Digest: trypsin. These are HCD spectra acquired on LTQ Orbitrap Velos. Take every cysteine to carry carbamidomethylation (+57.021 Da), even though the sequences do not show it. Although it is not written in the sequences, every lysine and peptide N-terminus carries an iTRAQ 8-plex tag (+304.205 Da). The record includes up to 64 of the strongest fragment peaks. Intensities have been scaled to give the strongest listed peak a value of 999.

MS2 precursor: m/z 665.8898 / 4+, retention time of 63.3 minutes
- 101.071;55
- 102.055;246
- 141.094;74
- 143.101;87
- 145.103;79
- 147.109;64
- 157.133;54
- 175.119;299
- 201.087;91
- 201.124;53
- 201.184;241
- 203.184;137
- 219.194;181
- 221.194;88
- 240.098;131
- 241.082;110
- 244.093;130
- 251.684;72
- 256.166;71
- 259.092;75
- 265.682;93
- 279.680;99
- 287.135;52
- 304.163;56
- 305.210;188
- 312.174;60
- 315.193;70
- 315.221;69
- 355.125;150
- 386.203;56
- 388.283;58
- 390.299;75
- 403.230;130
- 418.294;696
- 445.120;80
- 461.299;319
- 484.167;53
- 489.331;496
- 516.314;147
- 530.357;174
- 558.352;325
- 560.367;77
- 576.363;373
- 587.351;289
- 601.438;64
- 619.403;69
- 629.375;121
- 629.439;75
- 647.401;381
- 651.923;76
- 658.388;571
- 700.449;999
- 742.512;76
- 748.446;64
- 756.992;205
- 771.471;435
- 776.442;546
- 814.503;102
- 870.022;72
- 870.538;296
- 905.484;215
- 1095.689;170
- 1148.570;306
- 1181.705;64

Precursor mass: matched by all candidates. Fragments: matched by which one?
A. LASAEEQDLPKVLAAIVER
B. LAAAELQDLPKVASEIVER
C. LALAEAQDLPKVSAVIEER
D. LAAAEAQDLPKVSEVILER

A
Matched b and y ions: 19 for A, 8 for B, 5 for C and 8 for D.

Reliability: 0.99
Peak annotations: y1 175.12; y2 304.16; y3 403.23; y4 516.31; y5 587.35; y6 658.39; y7 771.47; y8 870.54; y9(2+) 651.92; y10(2+) 700.45; y11(2+) 756.99; y12(2+) 814.50; b1 418.29; b2 489.33; b3 576.36; b4 647.40; b5 776.44; b6 905.48; b8 1148.57; y2-NH3 287.14; y3-NH3 386.20; y13-NH3(2+) 870.02; b3-H2O 558.35; a1 390.30; a4 619.40; a5 748.45; int. AE 201.09; int. EE-H2O 241.08; int. QD 244.09; int. LAA 256.17; int. EE 259.09; int. PK 530.36; int. LPKV 742.51; Q immonium 101.07; E immonium 102.06; tag ion 305.21